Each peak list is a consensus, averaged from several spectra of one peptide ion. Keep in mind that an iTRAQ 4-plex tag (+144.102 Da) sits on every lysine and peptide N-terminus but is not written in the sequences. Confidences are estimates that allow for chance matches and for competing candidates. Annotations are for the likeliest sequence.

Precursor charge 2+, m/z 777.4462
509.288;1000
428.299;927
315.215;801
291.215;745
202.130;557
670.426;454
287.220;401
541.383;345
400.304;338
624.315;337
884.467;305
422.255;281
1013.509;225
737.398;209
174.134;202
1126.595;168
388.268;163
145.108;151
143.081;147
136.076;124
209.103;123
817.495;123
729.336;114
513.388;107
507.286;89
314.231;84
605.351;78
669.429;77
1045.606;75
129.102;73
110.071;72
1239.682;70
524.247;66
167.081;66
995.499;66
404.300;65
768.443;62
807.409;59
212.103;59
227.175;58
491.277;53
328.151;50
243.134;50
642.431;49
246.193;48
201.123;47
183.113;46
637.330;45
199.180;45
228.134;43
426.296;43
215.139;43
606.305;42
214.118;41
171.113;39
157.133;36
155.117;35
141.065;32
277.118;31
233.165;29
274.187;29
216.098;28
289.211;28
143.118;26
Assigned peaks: 291.215 y1, 422.255 y2, 509.288 y3, 624.315 y4, 737.398 y5, 884.467 y6, 1013.509 y7, 1126.595 y8, 1239.682 y9, 202.130 b1, 315.215 b2, 428.299 b3, 541.383 b4, 670.426 b5, 817.495 b6, 1045.606 b8, 274.187 y1-NH3, 491.277 y3-H2O, 606.305 y4-H2O, 995.499 y7-H2O, 174.134 a1, 287.220 a2, 400.304 a3, 513.388 a4, 642.431 a5, 768.443 parent-H2O 2+, 199.180 internal IL-CO, 215.139 internal LE-CO, 227.175 internal IL, 243.134 internal LE, 277.118 internal EF, 145.108 tag ion
Rank 1: GILLEFLDSMK
ID confidence: 0.99
Molecular formula: C66[13C]6H120N14[15N]2O19S | Backbone bonds with an ion: 10 of 10 | Order taken from the database: none

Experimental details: Sample: Plasmodium falciparum. The peptide ions were fragmented by HCD.